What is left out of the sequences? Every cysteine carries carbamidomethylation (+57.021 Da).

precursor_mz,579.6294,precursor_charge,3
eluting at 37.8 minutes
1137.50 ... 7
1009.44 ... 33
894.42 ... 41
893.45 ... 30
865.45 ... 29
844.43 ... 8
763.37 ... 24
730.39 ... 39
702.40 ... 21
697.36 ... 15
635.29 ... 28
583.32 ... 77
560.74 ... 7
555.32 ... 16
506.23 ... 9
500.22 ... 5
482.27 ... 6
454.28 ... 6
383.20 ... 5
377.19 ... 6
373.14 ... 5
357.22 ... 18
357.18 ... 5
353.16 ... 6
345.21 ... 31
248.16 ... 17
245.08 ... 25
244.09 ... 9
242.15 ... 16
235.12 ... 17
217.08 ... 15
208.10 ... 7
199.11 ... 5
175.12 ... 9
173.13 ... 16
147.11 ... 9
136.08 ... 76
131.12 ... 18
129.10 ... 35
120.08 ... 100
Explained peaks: 147.11 is y1+ +K | 248.16 is y2+ +T | 345.21 is y3+ +P | 482.27 is y4+ +H | 697.36 is y6+ +NT | 844.43 is y7+ +F | 357.22 is b3+ +TVR | 454.28 is b4+ +P | 583.32 is b5+ +E | 730.39 is b6+ +F | 893.45 is b7+ +Y | 129.10 is y1-H2O+ | 173.13 is a2+ | 555.32 is a5+ | 702.40 is a6+ | 865.45 is a7+ | 199.11 is PT internal | 235.12 is HP internal | 353.16 is NTH internal | 383.20 is RPE internal | 120.08 is imm. F | 136.08 is imm. Y
Top hit: TVRPEFYFNTHPTK
How sure: almost certain
Calculated mass: 1735.8682 Da
Mass error: -1.1 ppm
Explained intensity: 68%
Source protein: Collagen alpha-3(VI) chain (COL6A3, P12111)
Position in protein: 492-505
Observed mass: 1735.866 Da
Residues the ladder does not order: T1-R3, N9-T10

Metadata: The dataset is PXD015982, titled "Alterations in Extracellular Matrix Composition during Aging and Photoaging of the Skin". The sample comes from Homo sapiens. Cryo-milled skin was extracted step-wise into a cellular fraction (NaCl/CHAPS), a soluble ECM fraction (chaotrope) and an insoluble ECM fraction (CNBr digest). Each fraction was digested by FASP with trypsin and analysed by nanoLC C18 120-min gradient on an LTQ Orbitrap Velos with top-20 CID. Sample conditions: material: skin, inner arm (sun-protected). The protease used was trypsin. The data come from LTQ Orbitrap Velos.